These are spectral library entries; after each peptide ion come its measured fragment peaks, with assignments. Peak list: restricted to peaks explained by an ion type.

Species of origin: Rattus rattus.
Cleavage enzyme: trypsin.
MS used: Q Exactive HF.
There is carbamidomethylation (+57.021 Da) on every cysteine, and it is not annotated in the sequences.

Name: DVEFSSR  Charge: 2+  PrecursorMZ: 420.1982
60.045	4	S immonium
72.082	43	V immonium
84.045	11	E-H2O immonium
88.040	6	a1
102.055	7	E immonium
112.087	5	R-NH3 immonium
120.081	16	F immonium
158.092	8	y1-NH3
175.071	4	SS internal
175.119	18	y1
187.108	100	a2
215.103	13	b2
245.122	4	y2-NH3
262.151	4	y2
332.158	4	y3-NH3
349.181	14	y3
479.227	5	y4-NH3
496.249	16	y4
607.282	8	y5-H2O
625.293	23	y5
Confidence in the match: almost certain, 99%

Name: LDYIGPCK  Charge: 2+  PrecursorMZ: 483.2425
70.066	34	P immonium
84.081	21	K-NH3 immonium
86.097	100	L/I immonium
127.087	11	GP-CO internal
129.102	22	y1-H2O
130.086	5	y1-NH3
133.043	7	C(cam) immonium
136.076	65	Y immonium
147.113	10	y1
155.081	8	GP internal
201.123	17	a2
229.119	15	b2
258.090	13	PC internal
307.141	5	y2
315.112	12	GPC internal
392.179	5	b3
404.197	15	y3
461.217	36	y4
574.300	7	y5
737.356	5	y6
Confidence in the match: almost certain, 99%

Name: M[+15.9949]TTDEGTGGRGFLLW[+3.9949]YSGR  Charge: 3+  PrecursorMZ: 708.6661
158.092	15	y1-NH3
175.119	29	y1
185.092	27	b2-CH4SO
199.071	15	TD-H2O internal
217.080	19	TD internal
221.095	22	a2
231.079	22	b2-H2O
245.077	17	DE internal
249.090	42	b2
302.147	25	y3-NH3
482.239	33	y4
655.286	23	y5-NH3
672.315	54	y5
686.859	19	y12 2+
687.360	24	y12 2+ isotope
765.896	100	y14 2+
785.393	29	y6
830.418	92	y15 2+
887.933	59	y16 2+
938.458	58	y17 2+
Confidence in the match: highly likely, 90%

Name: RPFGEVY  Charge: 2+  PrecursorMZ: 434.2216
70.066	5	P immonium
72.082	100	V immonium
84.045	2	E-H2O immonium
102.055	6	E immonium
112.087	5	R-NH3 immonium
120.081	3	F immonium
136.076	85	Y immonium
182.081	79	y1
187.071	3	GE internal
205.098	2	FG internal
217.133	2	PF-CO internal
237.135	4	b2-NH3
245.128	2	PF internal
254.161	8	b2
281.150	3	y2
373.234	2	a3
383.219	2	b3-H2O
401.228	3	b3
431.194	2	PFGE internal
441.225	2	b4-NH3
458.252	10	b4
559.299	46	a5
569.281	6	b5-H2O
570.268	7	b5-NH3
587.294	91	b5
658.367	32	a6
686.364	8	b6
Confidence in the match: almost certain, 98%

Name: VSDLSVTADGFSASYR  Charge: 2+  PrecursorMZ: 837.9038
120.080	19	F immonium
136.075	11	Y immonium
159.112	28	a2
169.097	17	b2-H2O
173.128	7	LS-CO internal
175.118	31	y1
183.113	12	LS-H2O internal
187.107	26	b2
201.122	35	LS internal
203.065	12	SD internal
229.118	9	DL internal
284.125	44	b3-H2O
298.140	13	SDL-H2O internal
302.135	57	b3
316.150	19	SDL internal
397.210	7	b4-H2O
403.178	12	SDLS internal
408.185	8	y3-NH3
415.219	8	b4
425.212	12	y3
484.241	17	b5-H2O
787.375	100	y7
902.397	40	y8
973.430	42	y9
1074.484	89	y10
1173.548	36	y11
1260.591	63	y12
Confidence in the match: almost certain, 99%

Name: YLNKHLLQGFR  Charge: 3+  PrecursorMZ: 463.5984
101.072	2	Q immonium
110.072	16	H immonium
120.081	13	F immonium
136.076	100	Y immonium
158.093	4	y1-NH3
175.119	14	y1
223.155	4	HL-CO internal
228.136	2	LN internal
243.144	4	NK internal
249.160	13	a2
251.151	7	HL internal
277.154	3	b2
379.209	6	y3
435.751	7	y7 2+
507.267	12	y4
620.349	15	y5
638.339	6	b5-H2O
733.437	19	y6
870.494	13	y7
Confidence in the match: almost certain, 99%